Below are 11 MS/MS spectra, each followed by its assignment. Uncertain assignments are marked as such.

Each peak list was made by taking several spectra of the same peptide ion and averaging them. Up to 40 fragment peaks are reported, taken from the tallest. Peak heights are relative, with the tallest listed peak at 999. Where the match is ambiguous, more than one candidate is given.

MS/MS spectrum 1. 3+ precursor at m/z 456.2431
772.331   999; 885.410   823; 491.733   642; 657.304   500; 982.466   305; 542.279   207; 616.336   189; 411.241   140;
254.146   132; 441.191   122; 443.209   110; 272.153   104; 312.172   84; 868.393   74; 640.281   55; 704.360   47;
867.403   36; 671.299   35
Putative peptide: GTIIPLDDMVHR, probability 99%
Elemental formula: C59H99N17O18S; Calculated monoisotopic mass: 1365.7075 Da; Backbone bonds with an ion: 8 of 11
Fragment matches:
772.331   999 "y_6"; 885.410   823 "y_7"; 491.733   642 "y_8 2+"; 657.304   500 "y_5"; 982.466   305 "y_8"; 542.279   207 "y_4"; 616.336   189 "?"; 411.241   140 "y_3";
254.146   132 "b_3-H2O"; 441.191   122 "PLDD internal"; 443.209   110 "y_7 2+"; 272.153   104 "b_3"; 312.172   84 "y_2"; 868.393   74 "y_7-NH3"; 640.281   55 "y_5-NH3"; 704.360   47 "?";
867.403   36 "y_7-H2O"; 671.299   35 "PLDDMV internal"

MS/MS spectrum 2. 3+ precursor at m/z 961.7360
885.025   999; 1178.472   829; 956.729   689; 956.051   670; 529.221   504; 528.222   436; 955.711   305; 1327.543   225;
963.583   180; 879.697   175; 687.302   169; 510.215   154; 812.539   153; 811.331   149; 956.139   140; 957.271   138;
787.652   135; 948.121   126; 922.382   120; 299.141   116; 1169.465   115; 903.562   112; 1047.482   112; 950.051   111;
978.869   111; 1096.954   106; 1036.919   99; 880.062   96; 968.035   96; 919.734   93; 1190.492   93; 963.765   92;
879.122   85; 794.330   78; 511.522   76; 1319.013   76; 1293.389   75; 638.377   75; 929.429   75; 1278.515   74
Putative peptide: ETPAEPADSDWESHDDSDHTQSGITR, probability 60%
Fragment matches:
885.025   999 "y_24 3+"; 1178.472   829 "y_21 2+"; 956.729   689 "?"; 956.051   670 "precursor-NH3 3+"; 529.221   504 "?"; 528.222   436 "b_5"; 955.711   305 "precursor-H2O 3+"; 1327.543   225 "?";
963.583   180 "?"; 879.697   175 "?"; 687.302   169 "?"; 510.215   154 "b_5-H2O"; 812.539   153 "?"; 811.331   149 "b_8"; 956.139   140 "?"; 957.271   138 "?";
787.652   135 "?"; 948.121   126 "?"; 922.382   120 "?"; 299.141   116 "?"; 1169.465   115 "y_21-H2O 2+"; 903.562   112 "?"; 1047.482   112 "?"; 950.051   111 "?";
978.869   111 "?"; 1096.954   106 "?"; 1036.919   99 "y_18 2+"; 880.062   96 "?"; 968.035   96 "?"; 919.734   93 "?"; 1190.492   93 "?"; 963.765   92 "?";
879.122   85 "?"; 794.330   78 "?"; 511.522   76 "?"; 1319.013   76 "?"; 1293.389   75 "?"; 638.377   75 "?"; 929.429   75 "?"; 1278.515   74 "y_23 2+"

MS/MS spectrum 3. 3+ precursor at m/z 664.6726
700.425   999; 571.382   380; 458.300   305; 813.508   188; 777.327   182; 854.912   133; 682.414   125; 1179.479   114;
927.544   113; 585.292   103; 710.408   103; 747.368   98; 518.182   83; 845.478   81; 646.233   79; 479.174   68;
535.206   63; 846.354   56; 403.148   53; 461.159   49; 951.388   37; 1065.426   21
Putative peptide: EGYEGQISSNNIEIGIIR, probability 90%
Elemental formula: C85H138N24O31; Calculated monoisotopic mass: 1990.9960 Da; Backbone bonds with an ion: 8 of 17
Fragment matches:
700.425   999 "y_6"; 571.382   380 "y_5"; 458.300   305 "y_4"; 813.508   188 "y_7"; 777.327   182 "b_7"; 854.912   133 "?"; 682.414   125 "y_6-H2O"; 1179.479   114 "b_11";
927.544   113 "y_8"; 585.292   103 "?"; 710.408   103 "?"; 747.368   98 "?"; 518.182   83 "b_5-H2O"; 845.478   81 "?"; 646.233   79 "b_6-H2O"; 479.174   68 "b_4";
535.206   63 "?"; 846.354   56 "b_8-H2O"; 403.148   53 "SSNN internal"; 461.159   49 "b_4-H2O"; 951.388   37 "b_9"; 1065.426   21 "b_10"

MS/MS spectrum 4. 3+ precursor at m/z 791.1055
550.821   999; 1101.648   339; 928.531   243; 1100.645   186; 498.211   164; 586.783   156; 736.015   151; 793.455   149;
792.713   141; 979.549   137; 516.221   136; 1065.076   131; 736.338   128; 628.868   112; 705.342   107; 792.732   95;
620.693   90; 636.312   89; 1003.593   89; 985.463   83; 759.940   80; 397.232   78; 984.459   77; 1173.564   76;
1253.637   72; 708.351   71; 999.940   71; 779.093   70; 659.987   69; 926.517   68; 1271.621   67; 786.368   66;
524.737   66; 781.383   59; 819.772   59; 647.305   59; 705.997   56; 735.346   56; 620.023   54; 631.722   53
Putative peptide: ELGDTPIEFLGVPPIPASHIIR, probability 90%
Elemental formula: C110H175N27O31; Calculated monoisotopic mass: 2370.2947 Da; Backbone bonds with an ion: 6 of 21
Fragment matches:
550.821   999 "y_10 2+"; 1101.648   339 "?"; 928.531   243 "y_17 2+"; 1100.645   186 "y_10"; 498.211   164 "b_5-H2O"; 586.783   156 "?"; 736.015   151 "?"; 793.455   149 "y_7";
792.713   141 "?"; 979.549   137 "?"; 516.221   136 "b_5"; 1065.076   131 "y_20 2+"; 736.338   128 "?"; 628.868   112 "y_12 2+"; 705.342   107 "?"; 792.732   95 "?";
620.693   90 "?"; 636.312   89 "?"; 1003.593   89 "y_9"; 985.463   83 "b_9-H2O M+1"; 759.940   80 "?"; 397.232   78 "y_7 2+"; 984.459   77 "b_9-H2O"; 1173.564   76 "?";
1253.637   72 "b_12-H2O"; 708.351   71 "b_7-H2O"; 999.940   71 "?"; 779.093   70 "?"; 659.987   69 "?"; 926.517   68 "?"; 1271.621   67 "b_12"; 786.368   66 "?";
524.737   66 "?"; 781.383   59 "?"; 819.772   59 "?"; 647.305   59 "?"; 705.997   56 "?"; 735.346   56 "?"; 620.023   54 "?"; 631.722   53 "?"

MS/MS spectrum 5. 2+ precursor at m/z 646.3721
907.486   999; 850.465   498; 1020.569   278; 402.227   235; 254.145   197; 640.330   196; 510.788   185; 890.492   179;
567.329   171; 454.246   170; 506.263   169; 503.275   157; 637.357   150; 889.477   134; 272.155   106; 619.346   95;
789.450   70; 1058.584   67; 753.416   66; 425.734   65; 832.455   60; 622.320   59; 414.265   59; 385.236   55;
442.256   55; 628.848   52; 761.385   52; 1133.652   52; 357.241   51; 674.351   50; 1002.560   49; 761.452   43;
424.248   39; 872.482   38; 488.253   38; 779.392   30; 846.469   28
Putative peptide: GTLLGPLHTPASK, probability 99%
Elemental formula: C58H98N16O17; Calculated monoisotopic mass: 1290.7296 Da; Backbone bonds with an ion: 9 of 12
Fragment matches:
907.486   999 "y_9"; 850.465   498 "y_8"; 1020.569   278 "y_10"; 402.227   235 "y_4"; 254.145   197 "b_3-H2O"; 640.330   196 "y_6"; 510.788   185 "y_10 2+"; 890.492   179 "b_9";
567.329   171 "y_11 2+"; 454.246   170 "y_9 2+"; 506.263   169 "?"; 503.275   157 "y_5"; 637.357   150 "precursor-H2O 2+"; 889.477   134 "y_9-H2O"; 272.155   106 "b_3"; 619.346   95 "?";
789.450   70 "b_8"; 1058.584   67 "b_11"; 753.416   66 "y_7"; 425.734   65 "y_8 2+"; 832.455   60 "y_8-H2O"; 622.320   59 "y_6-H2O"; 414.265   59 "a_5"; 385.236   55 "b_4";
442.256   55 "b_5"; 628.848   52 "?"; 761.385   52 "?"; 1133.652   52 "y_11"; 357.241   51 "a_4"; 674.351   50 "?"; 1002.560   49 "y_10-H2O"; 761.452   43 "a_8";
424.248   39 "b_5-H2O"; 872.482   38 "b_9-H2O"; 488.253   38 "?"; 779.392   30 "?"; 846.469   28 "?"

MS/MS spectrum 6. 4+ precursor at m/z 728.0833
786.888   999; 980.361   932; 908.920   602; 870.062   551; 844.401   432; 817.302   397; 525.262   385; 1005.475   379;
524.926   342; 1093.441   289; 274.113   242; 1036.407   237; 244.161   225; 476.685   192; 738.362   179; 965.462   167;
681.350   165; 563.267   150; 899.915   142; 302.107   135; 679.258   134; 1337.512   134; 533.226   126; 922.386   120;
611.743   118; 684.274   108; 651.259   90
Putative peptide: DWDDREYIEDPDQVKPEGYDSIPK, probability 90%
Elemental formula: C128H185N31O47; Calculated monoisotopic mass: 2908.3039 Da; Backbone bonds with an ion: 9 of 23
Fragment matches:
786.888   999 "y_14 2+"; 980.361   932 "b_7"; 908.920   602 "y_16 2+"; 870.062   551 "y_22 3+"; 844.401   432 "y_15 2+"; 817.302   397 "b_6"; 525.262   385 "y_14 3+ M+1"; 1005.475   379 "y_9";
524.926   342 "y_14 3+"; 1093.441   289 "b_8"; 274.113   242 "a_2"; 1036.407   237 "?"; 244.161   225 "y_2"; 476.685   192 "?"; 738.362   179 "y_13 2+"; 965.462   167 "y_17 2+";
681.350   165 "?"; 563.267   150 "y_15 3+"; 899.915   142 "y_16-H2O 2+"; 302.107   135 "b_2"; 679.258   134 "?"; 1337.512   134 "b_10"; 533.226   126 "?"; 922.386   120 "?";
611.743   118 "b_9 2+"; 684.274   108 "?"; 651.259   90 "?"

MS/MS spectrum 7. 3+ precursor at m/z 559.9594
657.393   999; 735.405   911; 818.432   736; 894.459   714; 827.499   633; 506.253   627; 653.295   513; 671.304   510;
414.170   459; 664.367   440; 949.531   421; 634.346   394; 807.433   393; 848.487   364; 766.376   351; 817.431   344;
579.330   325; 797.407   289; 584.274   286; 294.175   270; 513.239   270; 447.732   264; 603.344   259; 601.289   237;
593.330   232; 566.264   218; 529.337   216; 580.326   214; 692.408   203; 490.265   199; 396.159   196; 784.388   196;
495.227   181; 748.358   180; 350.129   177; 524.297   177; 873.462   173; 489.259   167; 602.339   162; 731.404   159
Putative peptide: EFHVASLPYKPDFK, probability 99%
Elemental formula: C81H116N18O21; Calculated monoisotopic mass: 1676.8562 Da; Backbone bonds with an ion: 10 of 13
Fragment matches:
657.393   999 "?"; 735.405   911 "?"; 818.432   736 "?"; 894.459   714 "y_7"; 827.499   633 "?"; 506.253   627 "y_4"; 653.295   513 "b_6-H2O"; 671.304   510 "b_6";
414.170   459 "b_3"; 664.367   440 "?"; 949.531   421 "?"; 634.346   394 "y_5"; 807.433   393 "?"; 848.487   364 "?"; 766.376   351 "b_13 2+"; 817.431   344 "?";
579.330   325 "?"; 797.407   289 "y_6"; 584.274   286 "b_5"; 294.175   270 "y_2"; 513.239   270 "b_4"; 447.732   264 "y_7 2+"; 603.344   259 "?"; 601.289   237 "PYKPD internal";
593.330   232 "?"; 566.264   218 "b_5-H2O"; 529.337   216 "?"; 580.326   214 "?"; 692.408   203 "?"; 490.265   199 "?"; 396.159   196 "b_3-H2O"; 784.388   196 "b_7";
495.227   181 "b_4-H2O"; 748.358   180 "PYKPDF internal"; 350.129   177 "?"; 524.297   177 "?"; 873.462   173 "?"; 489.259   167 "?"; 602.339   162 "?"; 731.404   159 "?"

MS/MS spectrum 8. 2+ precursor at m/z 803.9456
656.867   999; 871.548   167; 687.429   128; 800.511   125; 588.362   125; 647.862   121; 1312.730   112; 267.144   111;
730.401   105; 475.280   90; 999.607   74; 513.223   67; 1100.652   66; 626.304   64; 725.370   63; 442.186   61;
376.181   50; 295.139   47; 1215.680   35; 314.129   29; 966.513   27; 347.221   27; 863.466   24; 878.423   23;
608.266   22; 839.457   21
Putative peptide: FFPDTQALVLGALSK, probability 99%
Elemental formula: C76H119N17O21; Calculated monoisotopic mass: 1605.8766 Da; Backbone bonds with an ion: 11 of 14
Fragment matches:
656.867   999 "y_13 2+"; 871.548   167 "y_9"; 687.429   128 "y_7"; 800.511   125 "y_8"; 588.362   125 "y_6"; 647.862   121 "y_13-H2O 2+"; 1312.730   112 "y_13"; 267.144   111 "a_2";
730.401   105 "y_14 2+"; 475.280   90 "y_5"; 999.607   74 "y_10"; 513.223   67 "PDTQA internal"; 1100.652   66 "y_11"; 626.304   64 "PDTQAL internal"; 725.370   63 "?"; 442.186   61 "PDTQ internal";
376.181   50 "?"; 295.139   47 "b_2"; 1215.680   35 "y_12"; 314.129   29 "PDT internal"; 966.513   27 "?"; 347.221   27 "y_3"; 863.466   24 "?"; 878.423   23 "?";
608.266   22 "b_5"; 839.457   21 "?"

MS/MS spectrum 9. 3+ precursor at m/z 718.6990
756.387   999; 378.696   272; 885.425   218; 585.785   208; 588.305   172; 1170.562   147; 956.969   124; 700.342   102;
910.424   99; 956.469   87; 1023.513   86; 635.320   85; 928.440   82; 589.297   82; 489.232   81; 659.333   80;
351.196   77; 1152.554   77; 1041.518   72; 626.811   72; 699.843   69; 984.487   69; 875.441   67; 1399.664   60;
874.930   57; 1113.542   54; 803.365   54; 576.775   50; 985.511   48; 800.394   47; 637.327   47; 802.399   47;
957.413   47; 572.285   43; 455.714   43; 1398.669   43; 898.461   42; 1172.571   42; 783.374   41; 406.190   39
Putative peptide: ELYGSHLQLEVEPAVQDAR, probability 99%
Elemental formula: C94H148N26O32; Calculated monoisotopic mass: 2153.0753 Da; Backbone bonds with an ion: 11 of 18
Fragment matches:
756.387   999 "y_7"; 378.696   272 "y_7 2+"; 885.425   218 "y_8"; 585.785   208 "b_10 2+"; 588.305   172 "y_5"; 1170.562   147 "b_10"; 956.969   124 "y_17 2+ M+1"; 700.342   102 "b_12 2+ M+1";
910.424   99 "b_8-H2O"; 956.469   87 "y_17 2+"; 1023.513   86 "b_9-H2O"; 635.320   85 "b_11 2+"; 928.440   82 "b_8"; 589.297   82 "?"; 489.232   81 "y_4"; 659.333   80 "y_6";
351.196   77 "?"; 1152.554   77 "b_10-H2O"; 1041.518   72 "b_9"; 626.811   72 "b_11-NH3 2+"; 699.843   69 "b_12 2+"; 984.487   69 "y_9"; 875.441   67 "y_16 2+ M+1"; 1399.664   60 "b_12 M+1";
874.930   57 "y_16 2+"; 1113.542   54 "y_10"; 803.365   54 "?"; 576.775   50 "b_10-H2O 2+"; 985.511   48 "?"; 800.394   47 "b_7"; 637.327   47 "?"; 802.399   47 "?";
957.413   47 "?"; 572.285   43 "?"; 455.714   43 "b_8-H2O 2+"; 1398.669   43 "b_12"; 898.461   42 "?"; 1172.571   42 "?"; 783.374   41 "?"; 406.190   39 "b_3"

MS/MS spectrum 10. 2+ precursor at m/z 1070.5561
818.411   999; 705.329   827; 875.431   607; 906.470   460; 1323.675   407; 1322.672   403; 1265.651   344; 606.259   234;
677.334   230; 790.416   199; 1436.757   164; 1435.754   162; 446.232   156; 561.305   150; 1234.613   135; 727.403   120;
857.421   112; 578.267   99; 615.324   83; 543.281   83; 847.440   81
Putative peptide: FGGLAC[Carbamidomethyl]VIGPVYPTFWLSR, probability 90%
Elemental formula: C103H150N24O24S; Calculated monoisotopic mass: 2139.0976 Da; Backbone bonds with an ion: 7 of 18
Fragment matches:
818.411   999 "b_8"; 705.329   827 "b_7"; 875.431   607 "b_9"; 906.470   460 "y_7"; 1323.675   407 "y_11 M+1"; 1322.672   403 "y_11"; 1265.651   344 "y_10"; 606.259   234 "b_6";
677.334   230 "a_7"; 790.416   199 "a_8"; 1436.757   164 "y_12 M+1"; 1435.754   162 "y_12"; 446.232   156 "b_5"; 561.305   150 "y_4"; 1234.613   135 "b_12"; 727.403   120 "?";
857.421   112 "b_9-H2O"; 578.267   99 "a_6"; 615.324   83 "?"; 543.281   83 "?"; 847.440   81 "a_9"

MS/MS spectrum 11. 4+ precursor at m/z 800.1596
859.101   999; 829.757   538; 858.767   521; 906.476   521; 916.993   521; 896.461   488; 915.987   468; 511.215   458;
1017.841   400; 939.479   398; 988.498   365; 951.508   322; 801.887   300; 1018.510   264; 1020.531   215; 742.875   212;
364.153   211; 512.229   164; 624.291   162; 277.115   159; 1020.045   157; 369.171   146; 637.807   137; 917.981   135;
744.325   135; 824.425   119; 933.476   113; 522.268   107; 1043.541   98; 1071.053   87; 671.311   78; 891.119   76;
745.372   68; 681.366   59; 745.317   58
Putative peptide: FSFELSPSYTHAPYTVITLHPQHGAQIR, probability 90%
Elemental formula: C148H217N39O41; Calculated monoisotopic mass: 3196.6094 Da; Backbone bonds with an ion: 11 of 27
Fragment matches:
859.101   999 "y_23 3+ M+1"; 829.757   538 "y_22 3+"; 858.767   521 "y_23 3+"; 906.476   521 "y_8"; 916.993   521 "?"; 896.461   488 "y_24 3+"; 915.987   468 "y_16 2+"; 511.215   458 "b_4";
1017.841   400 "?"; 939.479   398 "y_25 3+"; 988.498   365 "y_26 3+"; 951.508   322 "y_17 2+"; 801.887   300 "?"; 1018.510   264 "?"; 1020.531   215 "y_18 2+ M+1"; 742.875   212 "?";
364.153   211 "b_3-H2O"; 512.229   164 "?"; 624.291   162 "b_5"; 277.115   159 "FE internal"; 1020.045   157 "y_18 2+"; 369.171   146 "?"; 637.807   137 "?"; 917.981   135 "?";
744.325   135 "?"; 824.425   119 "?"; 933.476   113 "?"; 522.268   107 "y_9 2+"; 1043.541   98 "y_9"; 1071.053   87 "?"; 671.311   78 "?"; 891.119   76 "?";
745.372   68 "?"; 681.366   59 "y_6"; 745.317   58 "?"

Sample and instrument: Sample organism: Zea mays. Peptide fragmentation: CID.